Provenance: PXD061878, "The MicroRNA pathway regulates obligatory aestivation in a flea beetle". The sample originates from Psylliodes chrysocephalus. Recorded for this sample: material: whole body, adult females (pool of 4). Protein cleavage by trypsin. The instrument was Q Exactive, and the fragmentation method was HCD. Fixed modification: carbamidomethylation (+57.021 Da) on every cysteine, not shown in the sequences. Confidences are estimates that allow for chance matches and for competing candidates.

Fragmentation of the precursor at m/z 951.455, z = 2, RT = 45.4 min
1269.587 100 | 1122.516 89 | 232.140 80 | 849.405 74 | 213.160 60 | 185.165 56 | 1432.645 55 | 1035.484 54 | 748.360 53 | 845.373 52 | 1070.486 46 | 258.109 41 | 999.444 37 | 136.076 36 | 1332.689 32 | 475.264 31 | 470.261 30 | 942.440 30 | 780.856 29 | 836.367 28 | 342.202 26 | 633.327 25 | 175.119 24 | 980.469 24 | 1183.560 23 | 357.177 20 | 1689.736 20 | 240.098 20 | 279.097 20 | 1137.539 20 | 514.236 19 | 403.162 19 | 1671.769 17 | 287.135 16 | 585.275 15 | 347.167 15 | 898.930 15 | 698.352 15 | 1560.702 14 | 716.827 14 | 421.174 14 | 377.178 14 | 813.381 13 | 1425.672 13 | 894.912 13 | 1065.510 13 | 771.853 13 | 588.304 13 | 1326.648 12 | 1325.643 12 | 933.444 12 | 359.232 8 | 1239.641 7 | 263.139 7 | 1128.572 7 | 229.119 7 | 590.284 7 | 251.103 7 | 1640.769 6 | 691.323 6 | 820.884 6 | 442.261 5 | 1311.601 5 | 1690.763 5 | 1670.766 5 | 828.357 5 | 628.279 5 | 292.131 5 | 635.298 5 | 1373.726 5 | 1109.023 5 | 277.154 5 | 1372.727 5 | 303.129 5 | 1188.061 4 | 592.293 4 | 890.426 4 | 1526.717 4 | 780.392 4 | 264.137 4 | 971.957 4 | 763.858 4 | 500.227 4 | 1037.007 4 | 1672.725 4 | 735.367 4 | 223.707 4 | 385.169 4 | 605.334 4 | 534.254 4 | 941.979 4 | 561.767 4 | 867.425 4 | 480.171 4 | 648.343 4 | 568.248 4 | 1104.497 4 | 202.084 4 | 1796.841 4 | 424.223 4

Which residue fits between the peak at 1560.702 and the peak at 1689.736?
Peak-to-peak difference 129.034; matches glutamate (E), residue mass 129.043.

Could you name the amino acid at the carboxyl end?
Arginine (R)

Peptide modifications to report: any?
No modification to report.

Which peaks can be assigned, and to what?
175.119 y_1 +R | 232.140 y_2 +G | 347.167 y_3 +D | 475.264 y_4 +K | 590.284 y_5 +D | 748.360 y_7 +GT | 849.405 y_8 +T | 1035.484 y_9 +W | 1122.516 y_10 +S | 561.767 y_10++ | 1269.587 y_11 +F | 635.298 y_11++ | 1432.645 y_12 +Y | 716.827 y_12++ | 1560.702 y_13 +Q | 780.856 y_13++ | 1689.736 y_14 +E | 845.373 y_14++ | 894.912 y_15++ +V | 213.160 b_2 +LV | 342.202 b_3 +E | 470.261 b_4 +Q | 633.327 b_5 +Y | 780.392 b_6 +F | 867.425 b_7 +S | 1670.766 b_14 | 1104.497 y_10-H2O | 771.853 y_13-H2O++ | 1672.725 y_14-NH3 | 836.367 y_14-H2O++ | 185.165 a_2 | 942.440 p-H2O++ | 229.119 internal VE | 240.098 internal EQ-H2O | 258.109 internal EQ | 292.131 internal QY | 357.177 internal VEQ | 403.162 internal EQY-H2O | 421.174 internal EQY | 136.076 Y immonium

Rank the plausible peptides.
LVEQYFSWTGTDKDGR (99%)

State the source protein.
Elongation factor 1-gamma (PSYICH_LOCUS10838, A0A9P0D676), residues 404 to 419.

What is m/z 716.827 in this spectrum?
What appears at m/z 716.827 is y_12++, namely the last 12 residues (YFSWTGTDKDGR), charge 2+.